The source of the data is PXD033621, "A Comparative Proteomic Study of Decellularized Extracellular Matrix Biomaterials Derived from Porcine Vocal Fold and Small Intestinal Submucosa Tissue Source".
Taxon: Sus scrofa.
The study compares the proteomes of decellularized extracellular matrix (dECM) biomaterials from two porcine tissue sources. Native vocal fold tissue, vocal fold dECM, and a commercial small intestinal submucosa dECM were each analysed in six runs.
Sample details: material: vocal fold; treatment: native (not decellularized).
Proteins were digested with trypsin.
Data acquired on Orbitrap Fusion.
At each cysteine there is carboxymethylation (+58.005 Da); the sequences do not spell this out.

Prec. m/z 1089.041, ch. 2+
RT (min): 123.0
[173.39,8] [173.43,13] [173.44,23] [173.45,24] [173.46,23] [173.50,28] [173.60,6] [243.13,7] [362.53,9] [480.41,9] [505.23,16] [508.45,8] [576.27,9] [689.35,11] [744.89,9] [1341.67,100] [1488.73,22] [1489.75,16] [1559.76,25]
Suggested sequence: EIFDIAFPEEQAEALAVER
Match probability: 90%
Mods: none | Matched intensity: 50% | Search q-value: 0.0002 | Observed mass: 2176.067 Da | Order not fixed by the main ion series: E1-I2, F3-D4, P8-R19
Explained peaks:
| m/z | ion |
|---|---|
| 243.13 | b2 |
| 505.23 | b4 |
| 689.35 | b6 |
| 1341.67 | y12 |
| 1488.73 | y13 |
| 1559.76 | y14 |